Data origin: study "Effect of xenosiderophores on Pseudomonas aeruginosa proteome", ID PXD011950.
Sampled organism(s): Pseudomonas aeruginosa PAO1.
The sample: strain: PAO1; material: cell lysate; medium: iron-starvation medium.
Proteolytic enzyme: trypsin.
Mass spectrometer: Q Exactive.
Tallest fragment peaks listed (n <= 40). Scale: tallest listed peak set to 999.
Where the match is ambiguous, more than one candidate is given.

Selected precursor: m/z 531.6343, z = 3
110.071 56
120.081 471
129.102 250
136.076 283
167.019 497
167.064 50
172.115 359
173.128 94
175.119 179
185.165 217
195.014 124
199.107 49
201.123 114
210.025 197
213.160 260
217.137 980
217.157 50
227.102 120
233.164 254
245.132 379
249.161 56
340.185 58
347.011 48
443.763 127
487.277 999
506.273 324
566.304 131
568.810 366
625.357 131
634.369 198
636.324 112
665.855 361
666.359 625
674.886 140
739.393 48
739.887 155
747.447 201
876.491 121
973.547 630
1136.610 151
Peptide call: MLVLYPEIKPYAR
Confidence: almost certain, 99%
PTMs: none
Molecular formula: C76H121N17O18S
Monoisotopic mass: 1591.8796 Da
Source protein: Proline iminopeptidase (PA5080, Q9HUA3)
Residues: 1-13
Taxon: Pseudomonas aeruginosa
Neutral mass: 1591.881 Da
Order not shown by the fragments: M1-L2, P10-A12
Peaks accounted for: y(8) 2+ (487.277); a(2) (217.137); y(8) (973.547); b(2) (245.132); y(9) 2+ (568.810); b(11)-NH3 2+ (665.855); y(4) (506.273); imm. Y (136.076); int. LV (213.160); int. LV-CO (185.165); y(6) (747.447); y(5) (634.369); y(1) (175.119); y(9) (1136.610); y(11) 2+ (674.886); y(10) 2+ (625.357); y(7) (876.491); int. PE (227.102); int. PEI (340.185); int. PE-CO (199.107)